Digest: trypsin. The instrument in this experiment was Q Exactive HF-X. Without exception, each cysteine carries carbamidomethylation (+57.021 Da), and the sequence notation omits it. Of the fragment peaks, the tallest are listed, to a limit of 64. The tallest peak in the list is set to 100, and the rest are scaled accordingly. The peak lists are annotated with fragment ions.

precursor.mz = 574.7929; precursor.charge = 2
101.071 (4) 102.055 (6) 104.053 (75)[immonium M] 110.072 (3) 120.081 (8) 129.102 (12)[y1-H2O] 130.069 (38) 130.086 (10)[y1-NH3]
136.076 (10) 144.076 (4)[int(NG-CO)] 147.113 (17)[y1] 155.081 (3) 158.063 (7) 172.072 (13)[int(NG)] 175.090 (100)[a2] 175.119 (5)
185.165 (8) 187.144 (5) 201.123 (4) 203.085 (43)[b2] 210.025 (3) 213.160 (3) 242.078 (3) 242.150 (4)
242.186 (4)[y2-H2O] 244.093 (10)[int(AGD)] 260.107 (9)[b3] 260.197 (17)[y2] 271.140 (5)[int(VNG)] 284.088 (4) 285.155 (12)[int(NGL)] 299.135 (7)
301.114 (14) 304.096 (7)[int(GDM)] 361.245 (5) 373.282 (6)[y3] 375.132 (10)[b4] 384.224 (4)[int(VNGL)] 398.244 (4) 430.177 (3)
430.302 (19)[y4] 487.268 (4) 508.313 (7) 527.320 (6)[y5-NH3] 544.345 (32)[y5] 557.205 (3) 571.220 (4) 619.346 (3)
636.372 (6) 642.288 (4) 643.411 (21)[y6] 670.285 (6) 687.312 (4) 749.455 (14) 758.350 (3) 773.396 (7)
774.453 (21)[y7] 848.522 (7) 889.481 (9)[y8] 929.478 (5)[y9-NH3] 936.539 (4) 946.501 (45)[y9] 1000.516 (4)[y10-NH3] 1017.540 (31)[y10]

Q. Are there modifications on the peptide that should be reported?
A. No reportable modification.

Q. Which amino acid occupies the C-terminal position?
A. It is lysine (K).

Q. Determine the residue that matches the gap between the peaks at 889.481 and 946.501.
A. Between the peaks lies a gap of 57.020, matching glycine (G), for which the residue mass is 57.021.

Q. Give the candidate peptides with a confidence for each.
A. MAGDMVNGLLK
P(correct): 99%